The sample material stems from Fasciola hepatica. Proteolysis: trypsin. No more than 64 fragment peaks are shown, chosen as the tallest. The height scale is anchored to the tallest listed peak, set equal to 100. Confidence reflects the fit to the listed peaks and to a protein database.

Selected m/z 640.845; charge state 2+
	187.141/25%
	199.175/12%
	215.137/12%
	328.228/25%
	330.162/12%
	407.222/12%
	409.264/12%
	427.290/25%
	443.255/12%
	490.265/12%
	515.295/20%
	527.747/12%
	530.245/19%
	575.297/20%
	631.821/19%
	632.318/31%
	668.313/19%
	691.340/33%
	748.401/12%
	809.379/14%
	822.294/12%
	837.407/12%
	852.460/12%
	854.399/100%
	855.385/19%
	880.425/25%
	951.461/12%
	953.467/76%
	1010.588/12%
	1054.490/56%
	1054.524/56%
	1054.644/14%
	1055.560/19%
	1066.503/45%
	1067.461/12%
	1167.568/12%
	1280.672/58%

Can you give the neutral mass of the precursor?
That works out to 1279.675 Da: (m/z − 1.00728) × 2.

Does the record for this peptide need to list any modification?
No, none.

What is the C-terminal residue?
Residue: arginine (R).

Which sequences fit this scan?
ILTVYNSVSER, 99%

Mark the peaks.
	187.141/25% [?]
	199.175/12% [?]
	215.137/12% [?]
	328.228/25% [b_3]
	330.162/12% [?]
	407.222/12% [?]
	409.264/12% [?]
	427.290/25% [b_4]
	443.255/12% [?]
	490.265/12% [y_4]
	515.295/20% [?]
	527.747/12% [?]
	530.245/19% [?]
	575.297/20% [y_10-H2O++]
	631.821/19% [?]
	632.318/31% [?]
	668.313/19% [?]
	691.340/33% [y_6]
	748.401/12% [?]
	809.379/14% [?]
	822.294/12% [?]
	837.407/12% [?]
	852.460/12% [?]
	854.399/100% [y_7]
	855.385/19% [?]
	880.425/25% [?]
	951.461/12% [?]
	953.467/76% [y_8]
	1010.588/12% [?]
	1054.490/56% [?]
	1054.524/56% [y_9]
	1054.644/14% [?]
	1055.560/19% [?]
	1066.503/45% [?]
	1067.461/12% [?]
	1167.568/12% [?]
	1280.672/58% [?]

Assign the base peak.
At m/z 854.399: y_7, corresponding to the last 7 residues (YNSVSER), charge 1+.

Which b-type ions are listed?
b3 and b4.